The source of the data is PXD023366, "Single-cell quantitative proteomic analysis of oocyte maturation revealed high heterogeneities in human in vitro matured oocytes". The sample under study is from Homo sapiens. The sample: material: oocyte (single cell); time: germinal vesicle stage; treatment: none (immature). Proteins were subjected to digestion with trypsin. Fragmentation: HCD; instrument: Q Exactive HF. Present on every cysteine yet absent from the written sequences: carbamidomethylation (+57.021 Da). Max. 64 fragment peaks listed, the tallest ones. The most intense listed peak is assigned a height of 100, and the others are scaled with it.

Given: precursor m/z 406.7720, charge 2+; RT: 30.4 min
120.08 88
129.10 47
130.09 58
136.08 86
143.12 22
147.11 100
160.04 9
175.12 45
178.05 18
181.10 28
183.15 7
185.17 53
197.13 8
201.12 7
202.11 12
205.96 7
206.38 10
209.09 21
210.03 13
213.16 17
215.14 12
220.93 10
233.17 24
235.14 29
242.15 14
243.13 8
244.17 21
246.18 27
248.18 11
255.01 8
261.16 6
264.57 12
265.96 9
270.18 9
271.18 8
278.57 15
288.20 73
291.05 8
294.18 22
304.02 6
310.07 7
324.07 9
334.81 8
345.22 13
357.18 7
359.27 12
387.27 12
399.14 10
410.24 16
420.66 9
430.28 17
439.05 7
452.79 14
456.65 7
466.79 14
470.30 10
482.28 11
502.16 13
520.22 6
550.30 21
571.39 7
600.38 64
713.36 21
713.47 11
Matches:
* VLGIAIAR, 65%
* VLAQLLR, 30%
Annotation (top candidate): y1 175.12, a2 185.17, b2 213.16, b3 270.18, y4 430.28, y6 600.38, y7 713.47